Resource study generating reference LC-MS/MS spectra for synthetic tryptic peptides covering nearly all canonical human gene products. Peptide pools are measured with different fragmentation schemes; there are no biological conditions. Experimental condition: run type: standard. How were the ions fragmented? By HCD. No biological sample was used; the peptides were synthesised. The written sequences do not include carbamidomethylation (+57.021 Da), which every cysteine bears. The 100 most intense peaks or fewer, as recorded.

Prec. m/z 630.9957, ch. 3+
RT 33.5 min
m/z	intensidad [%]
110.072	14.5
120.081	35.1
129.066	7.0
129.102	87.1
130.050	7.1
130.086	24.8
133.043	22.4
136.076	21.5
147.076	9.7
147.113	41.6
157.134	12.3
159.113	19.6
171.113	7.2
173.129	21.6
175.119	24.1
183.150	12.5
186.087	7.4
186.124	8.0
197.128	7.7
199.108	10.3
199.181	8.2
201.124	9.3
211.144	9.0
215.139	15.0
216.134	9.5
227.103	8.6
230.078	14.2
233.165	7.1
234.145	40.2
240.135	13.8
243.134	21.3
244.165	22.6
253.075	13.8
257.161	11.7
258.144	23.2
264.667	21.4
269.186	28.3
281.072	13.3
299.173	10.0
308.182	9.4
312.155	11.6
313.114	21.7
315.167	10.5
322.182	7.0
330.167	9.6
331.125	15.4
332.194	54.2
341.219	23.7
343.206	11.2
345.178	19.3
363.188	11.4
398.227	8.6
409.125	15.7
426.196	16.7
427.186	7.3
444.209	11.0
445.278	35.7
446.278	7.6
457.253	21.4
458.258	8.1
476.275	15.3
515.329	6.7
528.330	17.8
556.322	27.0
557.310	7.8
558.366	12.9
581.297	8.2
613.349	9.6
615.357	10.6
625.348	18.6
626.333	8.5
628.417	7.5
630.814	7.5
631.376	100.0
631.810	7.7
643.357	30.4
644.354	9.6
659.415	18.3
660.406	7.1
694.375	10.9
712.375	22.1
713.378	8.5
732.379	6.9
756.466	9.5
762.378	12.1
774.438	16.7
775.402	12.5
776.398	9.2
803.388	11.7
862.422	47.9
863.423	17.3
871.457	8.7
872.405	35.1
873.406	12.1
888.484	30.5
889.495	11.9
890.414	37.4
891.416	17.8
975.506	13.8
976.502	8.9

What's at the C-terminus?
K = lysine.

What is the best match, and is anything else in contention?
SVRNVSCSINDTLLGQK, almost certain

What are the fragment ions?
129.102 (y1-H2O); 332.194 (y3); 862.422 (a8); 147.113 (y1); 890.414 (b8); 445.278 (y4); 872.405 (b8-H2O); 888.484 (y8); 643.357 (b6); 556.322 (b5); 130.086 (y1-NH3); 258.144 (y2-NH3); 133.043 (immonium C(cam)); 313.114 (internal NDT-H2O); 457.253 (b4); 159.113 (a2); 625.348 (b6-H2O); 659.415 (y6); 891.416 (b8 isotope); 528.330 (a5); 863.423 (a8 isotope); 774.438 (y7); 331.125 (internal NDT); 558.366 (y5); 873.406 (b8-H2O isotope); 889.495 (y8 isotope); 257.161 (y2-H2O); 803.388 (b7); 312.155 (internal DTL-H2O); 343.206 (b3); 444.209 (internal INDT); 615.357 (a6); 315.167 (y3-NH3); 299.173 (internal LGQ); 330.167 (internal DTL); 871.457 (y8-NH3); 626.333 (b6-NH3); 458.258 (b4 isotope); 446.278 (y4 isotope); 322.182 (b6 2+)